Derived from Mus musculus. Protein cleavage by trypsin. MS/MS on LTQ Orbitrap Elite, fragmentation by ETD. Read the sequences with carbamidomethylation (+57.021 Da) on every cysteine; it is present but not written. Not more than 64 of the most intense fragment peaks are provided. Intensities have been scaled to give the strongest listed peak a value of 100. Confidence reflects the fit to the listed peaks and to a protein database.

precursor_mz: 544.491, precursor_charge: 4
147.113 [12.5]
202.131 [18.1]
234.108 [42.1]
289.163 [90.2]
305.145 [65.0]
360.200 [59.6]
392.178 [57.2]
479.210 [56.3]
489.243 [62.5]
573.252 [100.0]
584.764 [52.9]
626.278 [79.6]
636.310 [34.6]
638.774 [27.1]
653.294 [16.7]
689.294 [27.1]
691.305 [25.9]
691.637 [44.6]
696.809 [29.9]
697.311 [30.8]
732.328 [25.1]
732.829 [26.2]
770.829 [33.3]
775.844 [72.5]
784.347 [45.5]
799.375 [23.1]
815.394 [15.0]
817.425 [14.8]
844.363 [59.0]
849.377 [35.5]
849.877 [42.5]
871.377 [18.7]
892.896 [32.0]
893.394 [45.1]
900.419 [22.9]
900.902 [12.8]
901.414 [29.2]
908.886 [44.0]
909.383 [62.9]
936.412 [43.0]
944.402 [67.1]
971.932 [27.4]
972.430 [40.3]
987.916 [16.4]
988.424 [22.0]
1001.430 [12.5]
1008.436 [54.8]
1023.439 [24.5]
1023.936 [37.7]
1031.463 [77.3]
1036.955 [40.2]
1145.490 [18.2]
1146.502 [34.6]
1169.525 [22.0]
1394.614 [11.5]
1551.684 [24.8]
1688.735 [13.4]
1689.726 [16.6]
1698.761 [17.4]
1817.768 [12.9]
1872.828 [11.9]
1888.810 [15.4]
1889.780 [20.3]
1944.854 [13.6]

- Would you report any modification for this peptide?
  Nope.

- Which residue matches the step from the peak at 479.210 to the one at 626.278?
  The gap is 147.068, which matches phenylalanine (F), residue mass 147.068.

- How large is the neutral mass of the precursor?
  2173.935 Da, from (m/z − 1.00728) × 4.

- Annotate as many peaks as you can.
  147.113 y1+, 202.131 z2+, 234.108 c2+, 289.163 z3+, 305.145 c3+, 360.200 z4+, 392.178 c4+, 479.210 c5+, 489.243 z5+, 573.252 c11++, 584.764 z10++, 626.278 c6+, 636.310 z6+, 638.774 c12++, 653.294 z11++, 689.294 c13++, 691.305 z19+++, 691.637 z19+++ iso1, 696.809 z12++, 697.311 z12++ iso1, 732.328 z13++, 732.829 z13++ iso1, 770.829 c14++, 775.844 z14++, 784.347 c8+, 799.375 z7+, 815.394 y7+, 844.363 c15++, 849.377 z15++, 849.877 z15++ iso1, 871.377 c9+, 892.896 z16++, 893.394 z16++ iso1, 900.419 z8+, 908.886 c16++, 909.383 c16++ iso1, 936.412 z17++, 944.402 c17++, 971.932 z18++, 972.430 z18++ iso1, 987.916 c18++, 988.424 c18++ iso1, 1008.436 c10+, 1023.439 c19++, 1023.936 c19++ iso1, 1031.463 z9+, 1145.490 c11+, 1169.525 z10+H+, 1551.684 z14+H+, 1698.761 z15+H+, 1872.828 z17+H+

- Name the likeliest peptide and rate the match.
  SEASSFSASHHMTYFEASAK
Estimated confidence: 99%

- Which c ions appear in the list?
  c2, c3, c4, c5, c6, c8, c9, c10, c11, c12, c13, c14, c15, c16, c17, c18 and c19.

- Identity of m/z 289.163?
  Identity of m/z 289.163: z3+ - the last 3 residues (SAK), charge 1+.

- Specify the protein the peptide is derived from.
  Ras-related protein R-Ras (Rras, P10833), residues 155 to 174.

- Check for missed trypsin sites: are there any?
  It has none.